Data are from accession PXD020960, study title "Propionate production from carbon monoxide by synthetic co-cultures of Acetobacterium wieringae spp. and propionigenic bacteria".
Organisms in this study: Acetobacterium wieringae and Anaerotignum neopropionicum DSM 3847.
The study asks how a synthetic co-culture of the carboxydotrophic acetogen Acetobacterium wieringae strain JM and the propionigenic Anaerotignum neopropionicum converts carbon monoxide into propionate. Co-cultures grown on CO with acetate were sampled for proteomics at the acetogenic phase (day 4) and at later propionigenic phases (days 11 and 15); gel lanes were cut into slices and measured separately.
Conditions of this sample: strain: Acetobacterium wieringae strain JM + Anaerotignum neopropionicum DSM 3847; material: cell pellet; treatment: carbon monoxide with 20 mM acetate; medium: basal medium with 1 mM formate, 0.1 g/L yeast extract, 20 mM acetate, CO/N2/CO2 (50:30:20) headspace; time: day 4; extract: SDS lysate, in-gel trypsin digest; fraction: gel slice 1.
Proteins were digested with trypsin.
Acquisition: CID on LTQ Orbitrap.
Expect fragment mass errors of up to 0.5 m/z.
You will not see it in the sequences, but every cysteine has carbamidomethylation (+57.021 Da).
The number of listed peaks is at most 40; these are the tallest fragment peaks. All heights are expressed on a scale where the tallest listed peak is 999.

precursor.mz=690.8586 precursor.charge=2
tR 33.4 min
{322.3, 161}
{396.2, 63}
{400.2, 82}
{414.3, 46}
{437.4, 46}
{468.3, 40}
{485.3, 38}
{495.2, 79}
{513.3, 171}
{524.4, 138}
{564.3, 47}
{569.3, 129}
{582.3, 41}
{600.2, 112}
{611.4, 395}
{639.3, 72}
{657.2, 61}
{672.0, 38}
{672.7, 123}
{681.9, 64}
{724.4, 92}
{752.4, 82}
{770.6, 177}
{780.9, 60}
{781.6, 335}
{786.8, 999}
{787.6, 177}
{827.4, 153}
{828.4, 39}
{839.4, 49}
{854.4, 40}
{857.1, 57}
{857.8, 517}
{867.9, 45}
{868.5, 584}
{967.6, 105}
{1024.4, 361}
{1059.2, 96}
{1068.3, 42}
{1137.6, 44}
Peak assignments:
| m/z | ion |
|---|---|
| 322.3 | y2 |
| 437.4 | y3 |
| 524.4 | y4 |
| 611.4 | y5 |
| 724.4 | y6 |
| 781.6 | y7 |
| 868.5 | y8 |
| 967.6 | y9 |
| 1024.4 | y10 |
| 1137.6 | y11 |
| 569.3 | y11 2+ |
| 414.3 | b5 |
| 513.3 | b6 |
| 600.2 | b7 |
| 770.6 | b9 |
| 857.8 | b10 |
| 396.2 | b5-H2O |
| 495.2 | b6-H2O |
| 582.3 | b7-H2O |
| 639.3 | b8-H2O |
| 752.4 | b9-H2O |
| 485.3 | a6 |
| 681.9 | prec-H2O 2+ |
Candidates, best first:
1) SGVLGVSGISSDFR (secure)
Chemical formula: C59H97N17O21; Cleavages seen: 10 of 13; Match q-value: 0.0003; Protein: Acetate kinase (ackA, A0ABY6HA57); Location: 271-284; Neutral mass: 1379.703 Da; Stretches of unproven order: S1-V3, F13-R14